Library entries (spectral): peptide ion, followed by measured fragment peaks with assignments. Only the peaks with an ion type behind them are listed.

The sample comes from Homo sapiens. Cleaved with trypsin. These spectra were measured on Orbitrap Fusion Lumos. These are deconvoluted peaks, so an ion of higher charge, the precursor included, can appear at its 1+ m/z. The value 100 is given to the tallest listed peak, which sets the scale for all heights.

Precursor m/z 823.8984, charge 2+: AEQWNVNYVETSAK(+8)
159.092 4 imm W
173.092 11 a2
201.087 20 b2
313.196 9 y3
329.146 32 b3
414.244 14 y4
487.230 4 a4
515.225 11 b4
543.287 23 y5
612.243 5 b5-NH3
642.355 18 y6
728.336 10 b6
805.419 20 y7
902.437 5 y8-NH3
919.462 100 y8
1018.531 50 y9
1115.546 7 y10-NH3
1132.574 94 y10
1301.634 5 y11-NH3
1428.714 36 y12-H2O
1429.693 8 y12-NH3
Est. probability: 0.99